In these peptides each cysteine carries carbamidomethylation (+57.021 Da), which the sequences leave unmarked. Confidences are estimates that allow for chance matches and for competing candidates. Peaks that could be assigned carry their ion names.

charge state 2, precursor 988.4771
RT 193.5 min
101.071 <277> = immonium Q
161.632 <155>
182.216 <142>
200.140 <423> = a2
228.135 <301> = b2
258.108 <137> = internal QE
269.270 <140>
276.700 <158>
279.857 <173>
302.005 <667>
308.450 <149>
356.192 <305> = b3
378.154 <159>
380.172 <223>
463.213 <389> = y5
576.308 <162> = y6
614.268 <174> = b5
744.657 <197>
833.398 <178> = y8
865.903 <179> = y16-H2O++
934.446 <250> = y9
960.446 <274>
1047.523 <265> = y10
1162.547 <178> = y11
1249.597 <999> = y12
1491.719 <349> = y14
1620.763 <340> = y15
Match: NLQEEISDLTEQLGS(+27.99)SGK
Confidence: 0.45
Competing matches: NLQEEISDLTEQLGSS(+27.99)GK (0.45)
Protein: Myosin-7 (MYH7, P12883); Residues: 1504-1521

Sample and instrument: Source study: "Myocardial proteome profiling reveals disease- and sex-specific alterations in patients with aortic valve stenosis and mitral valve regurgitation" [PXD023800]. Species sampled: Homo sapiens. Recorded for this sample: run type: pooled QC; method: Q Exactive HF-X, label-free data-dependent acquisition, unfractionated. Proteolysis was carried out with trypsin. Fragmented by HCD.